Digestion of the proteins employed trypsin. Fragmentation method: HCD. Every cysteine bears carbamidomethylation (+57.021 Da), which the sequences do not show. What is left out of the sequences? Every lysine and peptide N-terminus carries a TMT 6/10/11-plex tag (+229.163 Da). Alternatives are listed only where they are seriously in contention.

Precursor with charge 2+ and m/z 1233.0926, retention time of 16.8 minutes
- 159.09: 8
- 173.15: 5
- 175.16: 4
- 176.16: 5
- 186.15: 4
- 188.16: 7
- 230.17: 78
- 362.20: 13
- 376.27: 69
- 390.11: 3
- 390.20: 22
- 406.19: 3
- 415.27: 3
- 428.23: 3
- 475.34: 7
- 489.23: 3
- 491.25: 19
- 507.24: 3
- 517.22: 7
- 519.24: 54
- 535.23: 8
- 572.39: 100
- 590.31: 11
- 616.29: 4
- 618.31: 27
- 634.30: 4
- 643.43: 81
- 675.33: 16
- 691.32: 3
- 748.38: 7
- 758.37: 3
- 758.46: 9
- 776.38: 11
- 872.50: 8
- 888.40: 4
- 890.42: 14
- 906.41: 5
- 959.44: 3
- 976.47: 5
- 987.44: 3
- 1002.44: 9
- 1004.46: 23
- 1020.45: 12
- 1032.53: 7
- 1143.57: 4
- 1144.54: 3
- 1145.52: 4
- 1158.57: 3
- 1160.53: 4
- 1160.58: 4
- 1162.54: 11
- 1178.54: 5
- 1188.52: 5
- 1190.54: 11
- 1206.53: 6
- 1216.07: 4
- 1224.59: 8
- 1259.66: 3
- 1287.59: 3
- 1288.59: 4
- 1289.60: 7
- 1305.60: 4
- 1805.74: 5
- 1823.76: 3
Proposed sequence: CEVGTNNW(+15.99)VQCNDAPVK
Est. probability: 70%
Close rivals: none of these, 30%
Neutral mass: 2464.171 Da
Marked peaks: 159.09 is immonium W, 230.17 is intact tag, 362.20 is a1, 376.27 is y1, 390.11 is internal CND, 390.20 is b1, 475.34 is y2, 491.25 is a2, 519.24 is b2, 572.39 is y3, 590.31 is a3, 618.31 is b3, 643.43 is y4, 675.33 is b4, 748.38 is a5, 758.37 is b5-H2O, 758.46 is y5, 776.38 is b5, 872.50 is y6, 890.42 is b6, 976.47 is a7, 987.44 is b7-NH3, 1004.46 is b7, 1032.53 is y7, 1160.58 is y8, 1178.54 is a8, 1188.52 is b8-H2O, 1206.53 is b8, 1224.59 is precursor-NH3 2+, 1259.66 is y9, 1287.59 is b9-H2O, 1288.59 is b9-H2O 13C, 1305.60 is b9, 1805.74 is b13-NH3